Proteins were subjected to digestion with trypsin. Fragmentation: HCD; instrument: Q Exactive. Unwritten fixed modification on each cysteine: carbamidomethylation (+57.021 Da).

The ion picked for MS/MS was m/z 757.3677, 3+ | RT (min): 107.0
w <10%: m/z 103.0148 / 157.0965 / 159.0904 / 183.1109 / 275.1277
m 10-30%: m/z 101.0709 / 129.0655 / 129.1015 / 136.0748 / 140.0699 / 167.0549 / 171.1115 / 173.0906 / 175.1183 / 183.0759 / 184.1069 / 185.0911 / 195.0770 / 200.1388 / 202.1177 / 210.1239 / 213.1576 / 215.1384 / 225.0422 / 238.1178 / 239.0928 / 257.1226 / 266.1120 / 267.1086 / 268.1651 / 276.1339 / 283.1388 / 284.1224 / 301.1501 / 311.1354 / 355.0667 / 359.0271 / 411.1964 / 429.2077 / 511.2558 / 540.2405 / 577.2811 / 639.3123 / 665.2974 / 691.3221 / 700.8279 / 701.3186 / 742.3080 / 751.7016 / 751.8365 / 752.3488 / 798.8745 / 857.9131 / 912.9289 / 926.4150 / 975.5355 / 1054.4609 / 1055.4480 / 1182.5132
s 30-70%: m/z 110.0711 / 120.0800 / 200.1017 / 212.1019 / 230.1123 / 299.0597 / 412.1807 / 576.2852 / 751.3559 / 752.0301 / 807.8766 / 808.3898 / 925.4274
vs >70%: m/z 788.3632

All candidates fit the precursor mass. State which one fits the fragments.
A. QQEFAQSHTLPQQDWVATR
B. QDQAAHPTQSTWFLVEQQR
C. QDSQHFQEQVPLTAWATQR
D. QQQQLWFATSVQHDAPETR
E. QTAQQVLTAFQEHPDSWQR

E, namely QTAQQVLTAFQEHPDSWQR. Looking at matched b and y ions, we get 3 for A, 1 for B, 1 for C, 2 for D and 14 for E.

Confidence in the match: almost certain, 99%
Annotated peaks:
101.0709 → a1
110.0711 → imm. H
120.0800 → imm. F
159.0904 → imm. W
173.0906 → TA internal
175.1183 → y1
200.1017 → AQ internal
202.1177 → a2
212.1019 → b2-H2O
213.1576 → VL internal
215.1384 → LT internal
230.1123 → b2
257.1226 → QQ internal
267.1086 → EH internal
276.1339 → FQ internal
283.1388 → b3-H2O
284.1224 → b3-NH3
301.1501 → b3
411.1964 → b4-H2O
412.1807 → b4-NH3
429.2077 → b4
540.2405 → b5-NH3
576.2852 → y4
639.3123 → b6-NH3
665.2974 → y10++
691.3221 → y5
700.8279 → y11++
751.3559 → y12++
751.7016 → precursor-NH3+++
752.0301 → precursor-NH3+++ 13C
788.3632 → y6
798.8745 → y13-H2O++
807.8766 → y13++
912.9289 → y15-NH3++
925.4274 → y7
1054.4609 → y8
1182.5132 → y9